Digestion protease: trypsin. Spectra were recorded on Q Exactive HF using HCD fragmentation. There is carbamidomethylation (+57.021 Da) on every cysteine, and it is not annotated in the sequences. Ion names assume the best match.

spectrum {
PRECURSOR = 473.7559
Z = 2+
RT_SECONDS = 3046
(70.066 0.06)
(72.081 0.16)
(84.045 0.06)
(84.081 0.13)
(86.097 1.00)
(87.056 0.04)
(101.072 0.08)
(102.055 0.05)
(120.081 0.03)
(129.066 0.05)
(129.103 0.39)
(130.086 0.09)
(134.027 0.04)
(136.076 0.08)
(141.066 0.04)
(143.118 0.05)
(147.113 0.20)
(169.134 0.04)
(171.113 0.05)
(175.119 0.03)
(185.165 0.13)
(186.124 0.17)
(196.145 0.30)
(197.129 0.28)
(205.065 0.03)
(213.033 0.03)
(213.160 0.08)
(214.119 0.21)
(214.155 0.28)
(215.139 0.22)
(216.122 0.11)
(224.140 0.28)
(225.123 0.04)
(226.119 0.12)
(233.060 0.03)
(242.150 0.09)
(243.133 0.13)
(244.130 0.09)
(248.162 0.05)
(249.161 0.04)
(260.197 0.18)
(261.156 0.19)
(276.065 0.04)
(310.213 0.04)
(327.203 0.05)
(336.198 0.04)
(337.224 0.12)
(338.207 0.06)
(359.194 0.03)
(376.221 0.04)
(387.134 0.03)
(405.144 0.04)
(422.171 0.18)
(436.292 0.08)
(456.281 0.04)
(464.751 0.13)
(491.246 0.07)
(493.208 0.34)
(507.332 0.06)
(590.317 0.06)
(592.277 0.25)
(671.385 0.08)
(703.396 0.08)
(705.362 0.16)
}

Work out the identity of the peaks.
72.081 [immonium V], 84.045 [immonium Q-NH3], 84.081 [immonium K-NH3], 86.097 [immonium L/I], 101.072 [a1], 129.103 [y1-H2O], 130.086 [y1-NH3], 143.118 [int(VA-CO)], 147.113 [y1], 171.113 [int(VA)], 185.165 [int(IV-CO)], 213.160 [int(IV)], 214.155 [a2], 224.140 [b2-H2O], 225.123 [b2-NH3], 242.150 [b2], 244.130 [y2-H2O], 276.065 [int(CN(deam))], 337.224 [b3-H2O], 338.207 [b3-NH3], 405.144 [y3-NH3], 422.171 [y3], 436.292 [b4-H2O], 464.751 [parent-H2O++], 493.208 [y4], 507.332 [b5-H2O], 592.277 [y5], 705.362 [y6]

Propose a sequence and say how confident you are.
QLIVACN(deam)K (0.99)

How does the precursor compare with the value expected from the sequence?
m/z (calc) = 473.7550; error = +2.0 ppm.

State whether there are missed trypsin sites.
No site was missed.